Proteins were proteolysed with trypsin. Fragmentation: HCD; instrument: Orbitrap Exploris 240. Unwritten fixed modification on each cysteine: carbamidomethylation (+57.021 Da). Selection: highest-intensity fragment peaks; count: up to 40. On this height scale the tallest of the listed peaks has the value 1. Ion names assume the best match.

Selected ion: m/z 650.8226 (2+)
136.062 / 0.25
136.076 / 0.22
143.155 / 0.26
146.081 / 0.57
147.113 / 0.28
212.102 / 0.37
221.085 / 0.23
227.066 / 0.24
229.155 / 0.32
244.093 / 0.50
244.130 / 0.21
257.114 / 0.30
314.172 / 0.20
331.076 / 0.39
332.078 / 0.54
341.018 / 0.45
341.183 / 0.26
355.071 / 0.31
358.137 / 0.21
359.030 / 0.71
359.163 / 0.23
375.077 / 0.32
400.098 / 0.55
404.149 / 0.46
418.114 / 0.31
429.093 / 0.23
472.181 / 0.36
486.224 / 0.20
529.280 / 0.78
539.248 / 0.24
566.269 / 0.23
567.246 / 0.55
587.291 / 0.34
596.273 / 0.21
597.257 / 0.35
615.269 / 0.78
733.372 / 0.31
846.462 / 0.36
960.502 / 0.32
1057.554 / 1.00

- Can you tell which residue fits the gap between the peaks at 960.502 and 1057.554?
  With a residue mass of 97.053, proline (P) matches the gap of 97.052.

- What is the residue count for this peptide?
  Residue count: 11.

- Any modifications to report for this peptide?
  No, none.

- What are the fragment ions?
  147.11 y1, 733.37 y6, 846.46 y7, 960.50 y8, 1057.55 y9, 529.28 y9 2+, 244.09 b2, 227.07 b2-NH3, 486.22 internal-LNEE

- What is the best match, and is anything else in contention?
  DQPNLNEETIK
ID confidence: near certain, 99%

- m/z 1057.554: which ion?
  m/z 1057.554 is y9: the last 9 residues (PNLNEETIK), charge 1+.

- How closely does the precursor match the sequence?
  We calculate m/z 650.8226, so the error is 0.0 ppm.